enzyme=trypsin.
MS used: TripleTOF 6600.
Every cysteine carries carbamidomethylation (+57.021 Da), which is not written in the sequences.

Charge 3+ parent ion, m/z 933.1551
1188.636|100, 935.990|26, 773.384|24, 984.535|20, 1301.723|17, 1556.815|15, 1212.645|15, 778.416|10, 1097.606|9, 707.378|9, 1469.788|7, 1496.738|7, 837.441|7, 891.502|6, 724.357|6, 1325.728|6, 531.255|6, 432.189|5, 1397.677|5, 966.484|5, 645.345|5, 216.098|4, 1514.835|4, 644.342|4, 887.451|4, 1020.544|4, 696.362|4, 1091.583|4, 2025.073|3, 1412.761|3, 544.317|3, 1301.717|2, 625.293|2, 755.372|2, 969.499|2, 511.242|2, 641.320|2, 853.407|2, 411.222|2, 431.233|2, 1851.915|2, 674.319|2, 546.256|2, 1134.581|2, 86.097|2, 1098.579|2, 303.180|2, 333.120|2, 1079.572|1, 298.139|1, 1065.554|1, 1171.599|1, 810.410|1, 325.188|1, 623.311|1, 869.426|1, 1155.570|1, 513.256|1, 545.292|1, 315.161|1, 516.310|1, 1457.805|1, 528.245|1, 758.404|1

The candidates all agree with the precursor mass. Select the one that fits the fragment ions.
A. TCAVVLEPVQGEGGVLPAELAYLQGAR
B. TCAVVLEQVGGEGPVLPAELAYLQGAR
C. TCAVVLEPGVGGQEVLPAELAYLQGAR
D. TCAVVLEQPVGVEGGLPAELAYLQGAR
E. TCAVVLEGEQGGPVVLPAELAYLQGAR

Answer: A

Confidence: high
Assigned peaks: imm. L/I 86.097 | int. PAE 298.139 | y3 303.180 | int. PVQ 325.188 | b3 333.120 | int. LPAE 411.222 | y4 431.233 | b4 432.189 | b5-H2O 513.256 | b5 531.255 | y5 544.317 | b6 644.342 | y6 707.378 | b7-H2O 755.372 | b7 773.384 | y7 778.416 | y8 891.502 | b9 969.499 | y9 1020.544 | y10 1091.583 | y11-NH3 1171.599 | y11 1188.636 | y12 1301.723 | b14 1397.677 | y14 1457.805 | b15 1496.738 | y15 1514.835 | y20 2025.073